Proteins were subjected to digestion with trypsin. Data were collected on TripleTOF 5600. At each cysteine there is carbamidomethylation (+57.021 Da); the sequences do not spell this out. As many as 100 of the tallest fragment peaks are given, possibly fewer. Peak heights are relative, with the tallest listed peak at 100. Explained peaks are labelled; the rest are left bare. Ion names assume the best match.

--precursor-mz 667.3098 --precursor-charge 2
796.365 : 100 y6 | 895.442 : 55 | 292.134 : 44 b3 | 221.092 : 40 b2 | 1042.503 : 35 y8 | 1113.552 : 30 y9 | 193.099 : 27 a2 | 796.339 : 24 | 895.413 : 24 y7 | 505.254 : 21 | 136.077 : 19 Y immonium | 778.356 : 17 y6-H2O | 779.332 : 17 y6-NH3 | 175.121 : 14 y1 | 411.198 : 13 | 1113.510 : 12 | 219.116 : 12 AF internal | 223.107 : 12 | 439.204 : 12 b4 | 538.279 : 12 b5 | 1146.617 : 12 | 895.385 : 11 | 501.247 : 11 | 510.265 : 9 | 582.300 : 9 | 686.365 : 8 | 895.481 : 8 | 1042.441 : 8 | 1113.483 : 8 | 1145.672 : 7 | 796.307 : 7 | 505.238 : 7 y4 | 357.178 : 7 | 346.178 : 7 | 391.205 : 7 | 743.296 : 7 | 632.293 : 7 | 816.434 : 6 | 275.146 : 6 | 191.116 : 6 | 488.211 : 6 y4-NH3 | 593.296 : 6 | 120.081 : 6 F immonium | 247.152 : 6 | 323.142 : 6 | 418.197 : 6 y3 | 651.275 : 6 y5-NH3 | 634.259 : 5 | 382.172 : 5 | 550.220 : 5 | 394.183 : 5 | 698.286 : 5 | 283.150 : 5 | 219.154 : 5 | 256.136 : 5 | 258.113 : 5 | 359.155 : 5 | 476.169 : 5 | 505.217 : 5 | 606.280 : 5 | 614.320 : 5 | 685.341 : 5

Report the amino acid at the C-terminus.
R, that is, arginine.

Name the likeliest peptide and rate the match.
- GYAFVQYSNER: 0.99

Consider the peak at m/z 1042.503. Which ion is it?
It is y8 at m/z 1042.503: the last 8 residues (FVQYSNER), charge 1+.

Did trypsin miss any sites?
None.

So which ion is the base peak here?
The peak at m/z 796.365 belongs to y6, i.e. the last 6 residues (QYSNER), charge 1+.

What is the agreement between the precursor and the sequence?
The error is -3.6 ppm, given a calculated m/z of 667.3122.